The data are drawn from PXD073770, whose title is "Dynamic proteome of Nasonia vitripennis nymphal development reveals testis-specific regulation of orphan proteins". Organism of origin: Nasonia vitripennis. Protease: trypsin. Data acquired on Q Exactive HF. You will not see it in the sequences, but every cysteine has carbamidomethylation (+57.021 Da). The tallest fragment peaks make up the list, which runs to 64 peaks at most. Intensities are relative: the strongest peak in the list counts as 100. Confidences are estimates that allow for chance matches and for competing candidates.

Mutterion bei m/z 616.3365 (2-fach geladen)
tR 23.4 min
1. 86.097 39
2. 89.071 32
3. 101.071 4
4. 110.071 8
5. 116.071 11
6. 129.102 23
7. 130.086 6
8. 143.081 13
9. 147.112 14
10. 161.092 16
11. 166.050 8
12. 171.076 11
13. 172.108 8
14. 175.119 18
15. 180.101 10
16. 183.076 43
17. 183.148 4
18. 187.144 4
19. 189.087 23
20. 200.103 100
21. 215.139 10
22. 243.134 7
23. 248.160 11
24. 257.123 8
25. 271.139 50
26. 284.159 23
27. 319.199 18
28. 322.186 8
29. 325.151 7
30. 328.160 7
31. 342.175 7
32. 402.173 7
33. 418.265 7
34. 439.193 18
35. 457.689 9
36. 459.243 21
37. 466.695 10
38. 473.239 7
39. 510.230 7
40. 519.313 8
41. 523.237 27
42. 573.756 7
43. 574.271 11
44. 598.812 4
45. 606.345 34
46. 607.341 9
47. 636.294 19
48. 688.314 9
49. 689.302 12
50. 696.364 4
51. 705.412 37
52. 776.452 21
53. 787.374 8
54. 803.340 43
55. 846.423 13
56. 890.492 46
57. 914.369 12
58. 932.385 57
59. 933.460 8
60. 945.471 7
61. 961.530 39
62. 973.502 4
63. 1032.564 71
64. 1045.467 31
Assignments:
- b2, 200.103
- y11, 1032.564
- b3, 271.139
- y9, 890.492
- b2-NH3, 183.076
- y10, 961.530
- y7, 705.412
- y6, 606.345
- y1-H2O, 129.102
- y8, 776.452
- b5-NH3, 439.193
- y3, 319.199
- y1, 147.112
- internal AA, 143.081
- y2, 248.160
- a2, 172.108
- internal AAN, 257.123
- y5, 519.313
- b4, 342.175
- internal AANA, 328.160
- b6-NH3, 510.230
- y4, 418.265
- b4-NH3, 325.151
- y1-NH3, 130.086
- imm. Q, 101.071
Suggested sequence: AQAANAVSTVATK (99%)
Mods: none | Elemental formula: C51H90N16O19 | Calculated monoisotopic mass: 1230.6568 Da | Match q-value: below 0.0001 | Neutral mass: 1230.658 Da | Residues the ladder does not order: A1-Q2
Probably co-isolated: STLENDDHFR, charge 2, m/z 617.28; its peaks: y1 175.119, b2 189.087, y2 322.186, y3 459.243, y4 574.271, y5 689.302, y6 803.340, y7 932.385, y8 1045.467